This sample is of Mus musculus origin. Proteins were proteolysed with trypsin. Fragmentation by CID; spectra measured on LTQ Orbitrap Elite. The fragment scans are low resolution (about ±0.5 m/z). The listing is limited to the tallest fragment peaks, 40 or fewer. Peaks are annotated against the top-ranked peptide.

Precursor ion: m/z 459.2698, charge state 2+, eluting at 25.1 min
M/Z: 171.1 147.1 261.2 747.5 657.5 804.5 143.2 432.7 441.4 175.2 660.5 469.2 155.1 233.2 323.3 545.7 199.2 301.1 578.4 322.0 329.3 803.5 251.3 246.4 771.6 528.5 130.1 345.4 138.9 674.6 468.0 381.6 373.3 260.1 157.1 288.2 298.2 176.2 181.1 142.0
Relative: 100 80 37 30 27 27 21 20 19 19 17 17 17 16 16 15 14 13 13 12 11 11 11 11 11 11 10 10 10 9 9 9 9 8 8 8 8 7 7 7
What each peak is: 147.1 = y1, 246.4 = y2, 345.4 = y3, 545.7 = y5, 660.5 = y6, 747.5 = y7, 804.5 = y8, 171.1 = b2, 373.3 = b4, 771.6 = b8, 528.5 = y5-NH3, 143.2 = a2
Plausible peptides:
1) LGSDISVVK [99%]
Molecular formula: C40H72N10O14
Theoretical neutral mass: 916.5229 Da
Precursor error: +2.3 ppm
Explained intensity: 48%
Termini: one end was not made by the enzyme
Residues whose order the peaks leave open: I5-S6